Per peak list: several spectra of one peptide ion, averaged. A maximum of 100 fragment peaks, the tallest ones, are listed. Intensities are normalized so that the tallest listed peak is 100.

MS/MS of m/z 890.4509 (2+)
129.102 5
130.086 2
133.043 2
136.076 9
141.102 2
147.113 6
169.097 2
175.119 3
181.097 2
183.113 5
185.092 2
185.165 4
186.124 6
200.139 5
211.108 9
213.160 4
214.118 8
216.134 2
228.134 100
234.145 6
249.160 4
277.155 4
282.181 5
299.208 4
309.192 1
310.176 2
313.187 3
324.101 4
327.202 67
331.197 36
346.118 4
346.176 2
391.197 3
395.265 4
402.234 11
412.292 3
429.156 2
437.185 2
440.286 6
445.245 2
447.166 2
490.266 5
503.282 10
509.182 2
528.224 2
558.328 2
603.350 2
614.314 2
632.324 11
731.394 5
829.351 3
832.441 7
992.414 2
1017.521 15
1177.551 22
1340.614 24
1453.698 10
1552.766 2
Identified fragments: 147.113 (y(1)) | 234.145 (y(2)) | 331.197 (y(3)) | 402.234 (y(4)) | 503.282 (y(5)) | 632.324 (y(6)) | 731.394 (y(7)) | 832.441 (y(8)) | 1017.521 (y(10)) | 1177.551 (y(11)) | 1340.614 (y(12)) | 1453.698 (y(13)) | 1552.766 (y(14)) | 228.134 (b(2)) | 327.202 (b(3)) | 440.286 (b(4)) | 603.350 (b(5)) | 129.102 (y(1)-H2O) | 130.086 (y(1)-NH3) | 216.134 (y(2)-H2O) | 313.187 (y(3)-H2O) | 614.314 (y(6)-H2O) | 211.108 (b(2)-NH3) | 309.192 (b(3)-H2O) | 310.176 (b(3)-NH3) | 200.139 (a(2)) | 299.208 (a(3)) | 412.292 (a(4)) | 141.102 (internal AP-CO) | 169.097 (internal AP) | 185.092 (internal PS) | 185.165 (internal VL-CO) | 186.124 (internal NV-CO) | 213.160 (internal VL) | 214.118 (internal NV) | 249.160 (internal LY-CO) | 277.155 (internal LY) | 324.101 (internal YC[+57.0215]) | 346.118 (internal C[+57.0215]GQ) | 437.185 (internal LYC[+57.0215]) | 447.166 (internal C[+57.0215]GQT) | 490.266 (internal NVLY) | 509.182 (internal YC[+57.0215]GQ) | 133.043 (C(cam) immonium) | 136.076 (Y immonium)
Leading candidate: INVLYC[+57.0215]GQTVETAPSK
Certainty: almost certain, 99%
Elemental formula: C77H126N20O26S | Theoretical neutral mass: 1778.8873 Da | Matched intensity: 92% | Taxon: Escherichia coli

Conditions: Origin (species): Escherichia coli. How were the ions fragmented? By HCD.